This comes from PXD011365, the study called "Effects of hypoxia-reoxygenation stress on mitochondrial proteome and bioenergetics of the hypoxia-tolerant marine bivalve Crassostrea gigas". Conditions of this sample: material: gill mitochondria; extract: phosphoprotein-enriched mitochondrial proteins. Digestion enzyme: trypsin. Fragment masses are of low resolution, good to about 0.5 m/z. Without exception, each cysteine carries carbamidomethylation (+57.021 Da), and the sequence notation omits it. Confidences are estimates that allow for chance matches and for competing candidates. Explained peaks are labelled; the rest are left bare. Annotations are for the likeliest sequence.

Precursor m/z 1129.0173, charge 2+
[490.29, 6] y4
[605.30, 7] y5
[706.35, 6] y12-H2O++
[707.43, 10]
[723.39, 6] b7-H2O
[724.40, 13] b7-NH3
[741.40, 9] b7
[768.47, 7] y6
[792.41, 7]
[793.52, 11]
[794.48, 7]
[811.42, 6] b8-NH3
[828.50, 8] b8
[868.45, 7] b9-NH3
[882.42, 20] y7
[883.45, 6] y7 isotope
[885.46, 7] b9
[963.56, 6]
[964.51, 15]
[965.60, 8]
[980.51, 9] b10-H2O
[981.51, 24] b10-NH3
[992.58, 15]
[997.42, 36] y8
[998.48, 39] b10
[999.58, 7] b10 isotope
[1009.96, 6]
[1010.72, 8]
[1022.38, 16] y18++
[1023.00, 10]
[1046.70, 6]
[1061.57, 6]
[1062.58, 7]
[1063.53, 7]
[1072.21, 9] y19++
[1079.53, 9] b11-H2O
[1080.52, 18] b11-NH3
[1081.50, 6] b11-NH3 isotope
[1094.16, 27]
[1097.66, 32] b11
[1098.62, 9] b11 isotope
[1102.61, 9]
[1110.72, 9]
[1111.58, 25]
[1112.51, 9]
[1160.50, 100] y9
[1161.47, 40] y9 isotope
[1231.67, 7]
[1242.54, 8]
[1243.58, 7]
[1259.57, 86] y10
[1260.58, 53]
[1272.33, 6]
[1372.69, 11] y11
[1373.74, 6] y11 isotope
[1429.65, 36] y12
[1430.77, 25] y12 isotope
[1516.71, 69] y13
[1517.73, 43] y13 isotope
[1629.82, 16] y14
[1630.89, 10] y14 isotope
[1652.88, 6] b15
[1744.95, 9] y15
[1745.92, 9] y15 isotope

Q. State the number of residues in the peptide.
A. A total of 20 residues.

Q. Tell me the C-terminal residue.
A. Lysine, symbol K.

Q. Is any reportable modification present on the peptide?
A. Nope.

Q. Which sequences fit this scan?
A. NVNGQDISGIVYDNYDDVEK
Probability: 0.99

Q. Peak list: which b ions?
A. b7, b8, b9, b10, b11 and b15.

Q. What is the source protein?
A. Chloride intracellular channel protein 4 (A0A7L7T088), residues 92 to 111; the same sequence is also encoded elsewhere (other genes: 1).